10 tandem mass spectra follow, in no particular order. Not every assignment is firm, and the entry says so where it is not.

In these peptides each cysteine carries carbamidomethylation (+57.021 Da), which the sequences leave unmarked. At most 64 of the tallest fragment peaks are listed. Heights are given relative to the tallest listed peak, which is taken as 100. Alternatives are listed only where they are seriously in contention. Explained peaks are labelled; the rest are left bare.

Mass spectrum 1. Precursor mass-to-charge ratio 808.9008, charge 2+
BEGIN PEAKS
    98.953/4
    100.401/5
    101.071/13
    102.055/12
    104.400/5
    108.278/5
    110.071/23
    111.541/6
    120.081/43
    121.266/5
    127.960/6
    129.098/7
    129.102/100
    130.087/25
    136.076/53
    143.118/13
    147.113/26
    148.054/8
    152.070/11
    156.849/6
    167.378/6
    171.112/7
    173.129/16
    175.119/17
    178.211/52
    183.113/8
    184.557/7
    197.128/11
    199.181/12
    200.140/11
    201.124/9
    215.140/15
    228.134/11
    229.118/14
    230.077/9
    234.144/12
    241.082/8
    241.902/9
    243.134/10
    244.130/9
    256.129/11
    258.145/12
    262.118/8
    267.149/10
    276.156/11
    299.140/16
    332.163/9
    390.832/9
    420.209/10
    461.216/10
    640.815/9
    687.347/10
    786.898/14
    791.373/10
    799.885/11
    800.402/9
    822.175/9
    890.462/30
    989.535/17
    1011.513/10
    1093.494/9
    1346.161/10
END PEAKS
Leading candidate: not identified

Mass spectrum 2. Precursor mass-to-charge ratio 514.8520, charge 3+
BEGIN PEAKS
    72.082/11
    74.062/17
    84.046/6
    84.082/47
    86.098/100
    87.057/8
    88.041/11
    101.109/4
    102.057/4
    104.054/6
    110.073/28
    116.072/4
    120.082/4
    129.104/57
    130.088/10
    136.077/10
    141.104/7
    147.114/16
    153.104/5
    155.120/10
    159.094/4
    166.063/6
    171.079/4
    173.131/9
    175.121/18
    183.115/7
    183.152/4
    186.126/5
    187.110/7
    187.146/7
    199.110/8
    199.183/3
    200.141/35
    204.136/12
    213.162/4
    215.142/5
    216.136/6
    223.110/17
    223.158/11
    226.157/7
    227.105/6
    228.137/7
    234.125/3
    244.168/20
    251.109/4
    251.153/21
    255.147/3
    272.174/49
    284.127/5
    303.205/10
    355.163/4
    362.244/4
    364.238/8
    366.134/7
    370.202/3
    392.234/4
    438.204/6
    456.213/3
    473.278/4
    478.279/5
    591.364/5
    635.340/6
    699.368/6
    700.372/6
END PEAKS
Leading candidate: no confident match

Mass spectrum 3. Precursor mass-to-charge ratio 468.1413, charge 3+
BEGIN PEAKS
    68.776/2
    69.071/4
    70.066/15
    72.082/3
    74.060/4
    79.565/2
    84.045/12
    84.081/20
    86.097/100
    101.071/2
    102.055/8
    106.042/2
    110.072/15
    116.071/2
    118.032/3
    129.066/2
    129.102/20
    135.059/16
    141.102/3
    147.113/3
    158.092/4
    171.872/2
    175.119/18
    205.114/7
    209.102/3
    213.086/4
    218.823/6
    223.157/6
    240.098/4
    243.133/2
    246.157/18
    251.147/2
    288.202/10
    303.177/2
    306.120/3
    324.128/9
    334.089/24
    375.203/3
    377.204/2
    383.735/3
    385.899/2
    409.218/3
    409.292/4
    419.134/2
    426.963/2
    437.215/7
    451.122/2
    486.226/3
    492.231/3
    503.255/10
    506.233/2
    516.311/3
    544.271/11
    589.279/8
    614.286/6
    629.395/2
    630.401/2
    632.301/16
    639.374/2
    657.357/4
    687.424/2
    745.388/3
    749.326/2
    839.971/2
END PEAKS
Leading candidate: no confident match

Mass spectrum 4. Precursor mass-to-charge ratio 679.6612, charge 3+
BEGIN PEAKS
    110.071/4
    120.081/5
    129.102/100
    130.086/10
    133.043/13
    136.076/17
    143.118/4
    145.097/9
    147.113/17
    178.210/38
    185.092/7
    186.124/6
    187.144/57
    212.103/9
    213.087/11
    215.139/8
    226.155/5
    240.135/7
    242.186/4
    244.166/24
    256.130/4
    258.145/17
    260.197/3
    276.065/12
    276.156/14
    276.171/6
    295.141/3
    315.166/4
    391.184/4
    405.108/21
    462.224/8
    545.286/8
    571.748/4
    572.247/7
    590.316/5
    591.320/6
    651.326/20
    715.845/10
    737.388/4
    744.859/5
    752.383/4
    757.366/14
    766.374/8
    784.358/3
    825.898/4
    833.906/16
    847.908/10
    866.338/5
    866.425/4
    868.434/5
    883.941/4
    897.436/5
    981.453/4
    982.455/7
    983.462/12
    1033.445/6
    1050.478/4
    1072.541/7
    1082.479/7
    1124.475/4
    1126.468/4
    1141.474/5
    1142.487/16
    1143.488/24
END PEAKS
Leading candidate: none found

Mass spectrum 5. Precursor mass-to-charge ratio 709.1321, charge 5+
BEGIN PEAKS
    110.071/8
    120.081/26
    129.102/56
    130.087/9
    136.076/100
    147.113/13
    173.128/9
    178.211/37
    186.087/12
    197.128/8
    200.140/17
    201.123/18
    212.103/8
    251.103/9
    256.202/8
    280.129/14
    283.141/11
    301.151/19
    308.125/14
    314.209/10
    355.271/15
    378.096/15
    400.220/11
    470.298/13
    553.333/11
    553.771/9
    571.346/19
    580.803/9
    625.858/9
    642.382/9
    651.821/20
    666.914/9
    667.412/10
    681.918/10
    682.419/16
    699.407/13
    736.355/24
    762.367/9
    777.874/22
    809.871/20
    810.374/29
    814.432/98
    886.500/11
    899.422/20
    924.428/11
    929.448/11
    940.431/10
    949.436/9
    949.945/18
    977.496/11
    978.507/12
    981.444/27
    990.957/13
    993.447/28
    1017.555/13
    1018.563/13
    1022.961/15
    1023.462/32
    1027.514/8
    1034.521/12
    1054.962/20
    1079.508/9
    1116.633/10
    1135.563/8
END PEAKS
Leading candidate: no peptide assigned

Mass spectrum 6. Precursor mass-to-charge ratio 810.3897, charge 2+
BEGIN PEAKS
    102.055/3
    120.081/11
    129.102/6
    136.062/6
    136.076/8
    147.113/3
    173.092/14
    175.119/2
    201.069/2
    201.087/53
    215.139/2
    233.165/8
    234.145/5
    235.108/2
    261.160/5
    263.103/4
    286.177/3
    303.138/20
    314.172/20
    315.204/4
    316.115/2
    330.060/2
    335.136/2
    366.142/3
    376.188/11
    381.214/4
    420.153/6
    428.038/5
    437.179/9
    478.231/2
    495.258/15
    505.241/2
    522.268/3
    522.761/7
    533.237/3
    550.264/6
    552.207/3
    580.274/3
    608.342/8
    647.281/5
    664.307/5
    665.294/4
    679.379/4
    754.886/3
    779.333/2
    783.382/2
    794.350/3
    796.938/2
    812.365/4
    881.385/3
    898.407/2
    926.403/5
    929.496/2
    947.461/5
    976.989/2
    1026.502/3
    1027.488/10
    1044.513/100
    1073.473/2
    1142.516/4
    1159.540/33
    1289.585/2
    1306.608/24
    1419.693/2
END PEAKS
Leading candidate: not identified

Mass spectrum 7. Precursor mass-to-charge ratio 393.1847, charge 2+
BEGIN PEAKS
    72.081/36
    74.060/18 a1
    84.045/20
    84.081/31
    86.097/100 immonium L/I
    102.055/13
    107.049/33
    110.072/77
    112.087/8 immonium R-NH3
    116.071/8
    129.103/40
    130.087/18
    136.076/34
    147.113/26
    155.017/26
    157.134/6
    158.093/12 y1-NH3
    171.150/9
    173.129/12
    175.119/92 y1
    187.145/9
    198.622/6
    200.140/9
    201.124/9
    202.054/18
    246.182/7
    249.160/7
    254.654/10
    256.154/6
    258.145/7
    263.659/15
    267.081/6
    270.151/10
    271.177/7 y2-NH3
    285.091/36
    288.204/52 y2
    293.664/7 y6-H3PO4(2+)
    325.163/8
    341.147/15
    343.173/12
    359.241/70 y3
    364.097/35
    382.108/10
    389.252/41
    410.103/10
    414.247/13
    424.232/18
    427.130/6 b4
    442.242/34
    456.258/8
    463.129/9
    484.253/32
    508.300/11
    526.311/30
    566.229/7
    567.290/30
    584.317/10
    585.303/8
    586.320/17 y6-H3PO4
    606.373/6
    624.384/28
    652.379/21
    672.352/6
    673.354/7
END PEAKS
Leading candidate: TT(ph)SGAIR
Confidence: 0.80
Other candidates: TTS(ph)GAIR (0.15)
The fragments leave the site open.

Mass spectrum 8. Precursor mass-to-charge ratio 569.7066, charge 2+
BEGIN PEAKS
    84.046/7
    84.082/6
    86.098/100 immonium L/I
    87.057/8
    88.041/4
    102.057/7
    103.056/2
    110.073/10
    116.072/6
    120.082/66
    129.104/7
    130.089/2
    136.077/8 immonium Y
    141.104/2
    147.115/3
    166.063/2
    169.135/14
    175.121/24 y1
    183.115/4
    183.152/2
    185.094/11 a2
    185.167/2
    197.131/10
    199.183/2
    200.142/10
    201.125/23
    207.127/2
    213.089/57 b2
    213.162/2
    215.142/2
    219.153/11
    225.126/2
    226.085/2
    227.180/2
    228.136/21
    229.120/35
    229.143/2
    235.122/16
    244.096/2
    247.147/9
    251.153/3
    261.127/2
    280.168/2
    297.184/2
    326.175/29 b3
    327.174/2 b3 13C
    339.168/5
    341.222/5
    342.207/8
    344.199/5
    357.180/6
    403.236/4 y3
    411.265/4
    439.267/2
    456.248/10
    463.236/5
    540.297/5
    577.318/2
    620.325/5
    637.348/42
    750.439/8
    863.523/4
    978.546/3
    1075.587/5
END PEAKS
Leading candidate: PN(deam)IY(ph)S(ph)IN(deam)R
Confidence: 0.90
Other candidates: PN(deam)IY(ph)S(ph)INR picked at isotope +1 (0.05)
Either deamidation, or the instrument picked a heavier isotope.
Calculated monoisotopic mass: 1137.4145 Da

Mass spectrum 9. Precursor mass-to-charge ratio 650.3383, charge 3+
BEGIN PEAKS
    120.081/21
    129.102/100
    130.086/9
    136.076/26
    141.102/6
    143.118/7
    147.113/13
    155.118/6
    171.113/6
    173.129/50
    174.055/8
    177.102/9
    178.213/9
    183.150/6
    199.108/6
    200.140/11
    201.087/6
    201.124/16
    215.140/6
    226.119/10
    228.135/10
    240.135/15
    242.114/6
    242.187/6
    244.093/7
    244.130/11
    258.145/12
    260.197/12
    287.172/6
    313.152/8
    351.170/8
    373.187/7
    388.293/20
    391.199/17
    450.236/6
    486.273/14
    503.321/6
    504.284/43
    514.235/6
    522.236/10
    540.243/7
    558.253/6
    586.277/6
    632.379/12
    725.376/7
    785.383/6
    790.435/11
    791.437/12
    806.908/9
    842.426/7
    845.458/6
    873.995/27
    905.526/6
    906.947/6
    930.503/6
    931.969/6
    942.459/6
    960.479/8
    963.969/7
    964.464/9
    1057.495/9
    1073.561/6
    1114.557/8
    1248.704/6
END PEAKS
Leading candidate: no reliable match

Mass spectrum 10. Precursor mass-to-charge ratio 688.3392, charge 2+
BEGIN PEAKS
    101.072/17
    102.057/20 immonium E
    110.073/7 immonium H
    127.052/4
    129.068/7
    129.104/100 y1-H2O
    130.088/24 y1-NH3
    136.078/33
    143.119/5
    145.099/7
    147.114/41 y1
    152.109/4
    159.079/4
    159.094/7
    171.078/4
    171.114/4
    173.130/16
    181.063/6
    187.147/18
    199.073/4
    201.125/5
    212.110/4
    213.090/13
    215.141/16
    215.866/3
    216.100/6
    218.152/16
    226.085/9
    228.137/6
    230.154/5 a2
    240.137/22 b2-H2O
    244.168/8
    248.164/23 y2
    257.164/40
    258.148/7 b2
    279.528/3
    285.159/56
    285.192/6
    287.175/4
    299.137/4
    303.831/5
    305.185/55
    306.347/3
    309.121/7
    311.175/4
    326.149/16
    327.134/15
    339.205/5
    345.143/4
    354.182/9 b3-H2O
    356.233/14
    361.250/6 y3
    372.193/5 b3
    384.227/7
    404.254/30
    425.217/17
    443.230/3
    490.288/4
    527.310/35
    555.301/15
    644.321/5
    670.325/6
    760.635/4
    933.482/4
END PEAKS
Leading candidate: KENINHPT(ph)ITK picked at isotope +1
Confidence: 0.70
Other candidates: KENIN(deam)HPT(ph)ITK (0.20)
Either deamidation, or the instrument picked a heavier isotope.

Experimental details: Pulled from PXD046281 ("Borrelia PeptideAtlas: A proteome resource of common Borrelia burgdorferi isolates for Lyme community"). Source organism: Borreliella burgdorferi. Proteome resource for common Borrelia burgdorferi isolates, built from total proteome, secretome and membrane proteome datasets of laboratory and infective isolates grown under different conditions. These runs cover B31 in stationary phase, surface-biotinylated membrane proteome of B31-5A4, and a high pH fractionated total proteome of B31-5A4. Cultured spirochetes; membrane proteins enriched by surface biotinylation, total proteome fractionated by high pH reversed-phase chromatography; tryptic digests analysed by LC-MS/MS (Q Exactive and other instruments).